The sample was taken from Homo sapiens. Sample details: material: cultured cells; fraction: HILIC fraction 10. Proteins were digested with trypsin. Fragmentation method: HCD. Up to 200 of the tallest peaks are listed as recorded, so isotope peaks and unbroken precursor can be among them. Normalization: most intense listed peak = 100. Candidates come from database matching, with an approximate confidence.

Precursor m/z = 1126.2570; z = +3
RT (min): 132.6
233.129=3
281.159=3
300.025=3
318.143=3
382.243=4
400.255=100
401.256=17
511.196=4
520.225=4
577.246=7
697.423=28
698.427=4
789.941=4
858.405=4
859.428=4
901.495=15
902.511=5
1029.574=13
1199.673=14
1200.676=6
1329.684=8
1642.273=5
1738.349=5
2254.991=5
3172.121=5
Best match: GMAPYGPLAASSLLSQQYAASLGLGAGFPSIPVGK
Conf.: 0.60
Other candidates: another sequence or form (0.40)
Peak labels: {"400.26": "y4+", "697.42": "y7+", "401.26": "y4+ isotope", "1199.67": "y13+", "1029.57": "y11+", "1329.68": "b14+", "577.25": "b6+", "1200.68": "y13+ isotope", "858.41": "b9+", "698.43": "y7+ isotope", "382.24": "y4-H2O+", "520.23": "b5+", "318.14": "int. PYG"}